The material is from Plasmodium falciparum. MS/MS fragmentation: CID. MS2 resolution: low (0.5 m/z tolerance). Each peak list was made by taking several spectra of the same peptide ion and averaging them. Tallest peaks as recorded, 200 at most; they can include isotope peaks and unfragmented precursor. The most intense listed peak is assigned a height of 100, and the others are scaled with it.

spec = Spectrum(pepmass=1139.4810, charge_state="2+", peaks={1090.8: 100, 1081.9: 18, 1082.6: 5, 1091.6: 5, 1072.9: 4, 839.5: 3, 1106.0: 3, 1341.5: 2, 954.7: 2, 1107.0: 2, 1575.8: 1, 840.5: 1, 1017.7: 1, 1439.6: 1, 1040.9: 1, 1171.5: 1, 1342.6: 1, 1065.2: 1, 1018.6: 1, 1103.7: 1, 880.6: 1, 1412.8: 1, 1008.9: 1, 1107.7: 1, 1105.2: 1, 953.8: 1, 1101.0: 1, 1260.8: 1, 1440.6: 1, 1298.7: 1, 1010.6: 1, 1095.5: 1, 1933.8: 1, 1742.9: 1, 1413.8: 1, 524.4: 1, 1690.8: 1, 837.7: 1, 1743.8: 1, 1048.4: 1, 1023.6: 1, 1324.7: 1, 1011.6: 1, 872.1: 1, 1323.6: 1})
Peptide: VSSFS(+79.97)DYNKESDNNSYLTK - 40% or VS(+79.97)SFSDYNKESDNNSYLTK - 20% or VSS(+79.97)FSDYNKESDNNSYLTK - 20% or VSSFSDYNKES(+79.97)DNNSYLTK - 10%
Localization is not certain.
Peaks accounted for, assuming the first:
* 524.4 = y4+
* 839.5 = y7+
* 840.5 = y7+ isotope
* 1010.6 = b9-H3PO4+
* 1011.6 = b9-H3PO4+ isotope
* 1081.9 = y18-NH3++
* 1090.8 = p-H3PO4++
* 1341.5 = b12-H3PO4+
* 1342.6 = b12-H3PO4+ isotope
* 1439.6 = b12+
* 1440.6 = b12+ isotope